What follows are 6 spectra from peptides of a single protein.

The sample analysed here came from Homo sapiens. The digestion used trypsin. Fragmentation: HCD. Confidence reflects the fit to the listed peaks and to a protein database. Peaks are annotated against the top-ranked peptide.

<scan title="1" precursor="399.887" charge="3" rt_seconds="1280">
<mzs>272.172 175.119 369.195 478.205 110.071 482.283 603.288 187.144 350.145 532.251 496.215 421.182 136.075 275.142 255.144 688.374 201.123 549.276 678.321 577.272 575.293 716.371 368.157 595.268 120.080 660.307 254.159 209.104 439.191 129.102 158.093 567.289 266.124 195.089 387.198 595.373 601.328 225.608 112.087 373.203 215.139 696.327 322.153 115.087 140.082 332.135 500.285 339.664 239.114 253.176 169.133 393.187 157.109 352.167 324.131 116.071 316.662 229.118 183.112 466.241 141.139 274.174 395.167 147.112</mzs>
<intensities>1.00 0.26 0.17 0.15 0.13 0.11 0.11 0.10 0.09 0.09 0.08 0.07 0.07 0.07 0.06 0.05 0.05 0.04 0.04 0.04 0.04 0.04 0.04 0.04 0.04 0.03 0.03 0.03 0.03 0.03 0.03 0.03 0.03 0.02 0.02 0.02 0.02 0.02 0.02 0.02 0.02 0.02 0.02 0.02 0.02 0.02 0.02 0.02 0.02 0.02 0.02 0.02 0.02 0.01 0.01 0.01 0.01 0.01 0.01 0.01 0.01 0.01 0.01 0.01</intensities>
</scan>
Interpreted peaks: [(175.119, "y1"), (482.283, "y4"), (595.373, "y5"), (254.159, "b2"), (532.251, "b4"), (603.288, "b5"), (716.371, "b6"), (157.109, "y1-H2O"), (158.093, "y1-NH3"), (575.293, "a5"), (688.374, "a6"), (110.071, "immonium H"), (112.087, "immonium R-NH3"), (136.075, "immonium Y")]
Candidates:
* RPDYALLGHR (99%)

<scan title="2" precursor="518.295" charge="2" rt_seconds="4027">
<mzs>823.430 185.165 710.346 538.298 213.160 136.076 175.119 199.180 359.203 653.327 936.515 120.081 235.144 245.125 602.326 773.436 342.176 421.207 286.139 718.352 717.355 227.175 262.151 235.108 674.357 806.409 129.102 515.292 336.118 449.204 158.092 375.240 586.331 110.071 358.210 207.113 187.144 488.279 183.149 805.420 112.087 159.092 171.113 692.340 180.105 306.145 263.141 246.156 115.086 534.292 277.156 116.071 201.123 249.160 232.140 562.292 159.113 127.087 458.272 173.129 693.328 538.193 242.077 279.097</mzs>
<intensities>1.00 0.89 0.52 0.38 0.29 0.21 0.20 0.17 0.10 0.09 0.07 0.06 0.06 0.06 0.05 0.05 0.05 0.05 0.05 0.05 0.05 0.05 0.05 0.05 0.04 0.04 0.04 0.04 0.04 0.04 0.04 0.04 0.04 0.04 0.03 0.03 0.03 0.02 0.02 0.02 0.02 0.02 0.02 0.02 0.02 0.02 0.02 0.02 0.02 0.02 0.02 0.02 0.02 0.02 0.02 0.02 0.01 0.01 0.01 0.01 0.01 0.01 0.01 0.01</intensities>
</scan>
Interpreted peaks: [(175.119, "y1"), (262.151, "y2"), (538.298, "y4"), (653.327, "y5"), (710.346, "y6"), (823.430, "y7"), (936.515, "y8"), (213.160, "b2"), (158.092, "y1-NH3"), (245.125, "y2-NH3"), (358.210, "y3-NH3"), (692.340, "y6-H2O"), (805.420, "y7-H2O"), (806.409, "y7-NH3"), (185.165, "a2"), (171.113, "LG internal"), (173.129, "LS-CO internal"), (199.180, "IL-CO internal"), (201.123, "LS internal"), (227.175, "IL internal"), (249.160, "YL-CO internal"), (277.156, "YL internal"), (279.097, "DY internal"), (286.139, "LGD internal"), (336.118, "GDY internal"), (449.204, "LGDY internal"), (112.087, "immonium R-NH3"), (136.076, "immonium Y")]
Candidates:
* VILGDYLSR (99%)

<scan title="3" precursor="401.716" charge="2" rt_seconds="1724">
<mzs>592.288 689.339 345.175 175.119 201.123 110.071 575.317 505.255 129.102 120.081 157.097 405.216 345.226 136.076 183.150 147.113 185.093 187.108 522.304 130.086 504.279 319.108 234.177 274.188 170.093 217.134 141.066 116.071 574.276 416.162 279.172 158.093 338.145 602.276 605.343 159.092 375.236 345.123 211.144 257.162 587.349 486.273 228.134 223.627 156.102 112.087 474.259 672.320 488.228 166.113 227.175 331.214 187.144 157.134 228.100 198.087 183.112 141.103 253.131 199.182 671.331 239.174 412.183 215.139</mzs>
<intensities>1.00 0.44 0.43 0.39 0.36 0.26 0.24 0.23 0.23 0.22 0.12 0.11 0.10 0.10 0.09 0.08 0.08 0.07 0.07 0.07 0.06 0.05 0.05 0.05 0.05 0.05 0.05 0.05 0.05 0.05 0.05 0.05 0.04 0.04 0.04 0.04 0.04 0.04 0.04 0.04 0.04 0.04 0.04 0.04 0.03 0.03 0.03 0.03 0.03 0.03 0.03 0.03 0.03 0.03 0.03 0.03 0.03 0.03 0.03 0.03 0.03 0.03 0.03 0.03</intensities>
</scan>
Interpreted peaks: [(175.119, "y1"), (274.188, "y2"), (345.226, "y3"), (505.255, "y4"), (253.131, "y4(2+)"), (592.288, "y5"), (689.339, "y6"), (345.175, "y6(2+)"), (211.144, "b2"), (158.093, "y1-NH3"), (257.162, "y2-NH3"), (488.228, "y4-NH3"), (574.276, "y5-H2O"), (671.331, "y6-H2O"), (672.320, "y6-NH3"), (183.150, "a2"), (157.097, "PS-CO internal"), (185.093, "PS internal"), (319.108, "SC(cam)A internal"), (345.123, "PSC(cam) internal"), (416.162, "PSC(cam)A internal"), (112.087, "immonium R-NH3")]
Candidates:
* LPSC(cam)AVR (99%)

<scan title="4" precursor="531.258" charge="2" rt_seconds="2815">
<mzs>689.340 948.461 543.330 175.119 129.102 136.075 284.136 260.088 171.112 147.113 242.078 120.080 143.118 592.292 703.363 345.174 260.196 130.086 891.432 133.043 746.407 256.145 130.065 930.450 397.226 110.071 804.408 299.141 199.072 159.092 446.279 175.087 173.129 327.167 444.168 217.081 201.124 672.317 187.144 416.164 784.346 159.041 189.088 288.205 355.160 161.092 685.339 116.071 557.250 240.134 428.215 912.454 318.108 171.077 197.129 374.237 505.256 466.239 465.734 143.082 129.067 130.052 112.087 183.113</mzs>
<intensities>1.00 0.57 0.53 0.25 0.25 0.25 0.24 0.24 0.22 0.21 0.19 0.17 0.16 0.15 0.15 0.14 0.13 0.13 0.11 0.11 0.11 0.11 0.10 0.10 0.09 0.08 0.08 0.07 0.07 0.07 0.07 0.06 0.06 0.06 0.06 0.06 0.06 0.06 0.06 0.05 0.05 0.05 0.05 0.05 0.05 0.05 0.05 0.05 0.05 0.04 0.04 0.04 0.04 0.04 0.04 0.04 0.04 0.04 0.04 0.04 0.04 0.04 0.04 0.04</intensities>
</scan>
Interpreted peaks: [(175.119, "y1"), (505.256, "y4"), (592.292, "y5"), (689.340, "y6"), (345.174, "y6(2+)"), (159.041, "b1"), (260.088, "b2"), (557.250, "b5"), (672.317, "y6-NH3"), (242.078, "b2-H2O"), (355.160, "b3-H2O"), (416.164, "PSC(cam)A internal"), (112.087, "immonium R-NH3"), (133.043, "immonium C(cam)")]
Candidates:
* (carb)-DTLPSC(cam)AVR (85%)

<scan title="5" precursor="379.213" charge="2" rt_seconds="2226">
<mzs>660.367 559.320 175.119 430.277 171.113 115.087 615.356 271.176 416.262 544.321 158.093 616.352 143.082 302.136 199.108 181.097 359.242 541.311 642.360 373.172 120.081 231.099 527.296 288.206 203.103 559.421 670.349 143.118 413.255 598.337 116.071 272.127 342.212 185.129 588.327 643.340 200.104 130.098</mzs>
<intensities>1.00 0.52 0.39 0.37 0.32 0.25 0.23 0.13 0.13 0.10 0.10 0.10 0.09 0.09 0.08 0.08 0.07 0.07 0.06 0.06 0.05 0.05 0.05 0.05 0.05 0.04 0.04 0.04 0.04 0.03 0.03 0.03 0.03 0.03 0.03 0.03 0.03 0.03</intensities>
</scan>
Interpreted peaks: [(175.119, "y1"), (288.206, "y2"), (359.242, "y3"), (430.277, "y4"), (559.320, "y5"), (660.367, "y6"), (199.108, "b2"), (158.093, "y1-NH3"), (271.176, "y2-NH3"), (342.212, "y3-NH3"), (413.255, "y4-NH3"), (541.311, "y5-H2O"), (642.360, "y6-H2O"), (643.340, "y6-NH3"), (181.097, "b2-H2O"), (171.113, "a2"), (115.087, "AA-CO internal"), (143.082, "AA internal"), (185.129, "AL internal"), (203.103, "TE-CO internal"), (231.099, "TE internal"), (272.127, "EAA internal"), (302.136, "TEA internal"), (373.172, "TEAA internal")]
Candidates:
* PTEAALR (99%)

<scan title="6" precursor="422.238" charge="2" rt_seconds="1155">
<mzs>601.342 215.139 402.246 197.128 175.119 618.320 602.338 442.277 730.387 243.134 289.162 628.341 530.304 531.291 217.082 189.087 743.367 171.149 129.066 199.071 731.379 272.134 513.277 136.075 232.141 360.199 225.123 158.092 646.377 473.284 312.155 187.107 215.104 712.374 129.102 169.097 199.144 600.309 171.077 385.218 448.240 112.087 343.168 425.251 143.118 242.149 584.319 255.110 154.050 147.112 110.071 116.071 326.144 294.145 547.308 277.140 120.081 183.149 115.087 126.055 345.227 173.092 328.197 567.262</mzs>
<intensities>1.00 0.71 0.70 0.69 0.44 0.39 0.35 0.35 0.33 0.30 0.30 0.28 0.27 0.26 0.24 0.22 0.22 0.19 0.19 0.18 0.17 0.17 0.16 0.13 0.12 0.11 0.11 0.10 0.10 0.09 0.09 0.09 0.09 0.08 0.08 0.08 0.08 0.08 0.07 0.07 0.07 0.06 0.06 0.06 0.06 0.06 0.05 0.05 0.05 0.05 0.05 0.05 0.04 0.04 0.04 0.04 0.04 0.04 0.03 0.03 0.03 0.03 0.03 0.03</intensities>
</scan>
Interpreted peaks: [(175.119, "y1"), (232.141, "y2"), (360.199, "y3"), (473.284, "y4"), (530.304, "y5"), (601.342, "y6"), (730.387, "y7"), (243.134, "b2"), (158.092, "y1-NH3"), (513.277, "y5-NH3"), (584.319, "y6-NH3"), (712.374, "y7-H2O"), (225.123, "b2-H2O"), (215.139, "a2"), (242.149, "AGL internal"), (112.087, "immonium R-NH3")]
Candidates:
* LEAGLQGR (99%)

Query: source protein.
N-acetylmuramoyl-L-alanine amidase (PGLYRP2, Q96PD5).

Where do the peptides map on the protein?
LEAGLQGR (128-135), VILGDYLSR (280-288), PTEAALR (491-497), DTLPSCAVR (501-509), LPSCAVR (503-509), RPDYALLGHR (514-523).

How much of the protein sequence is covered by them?
Together they cover 43 out of 576 residues (7%).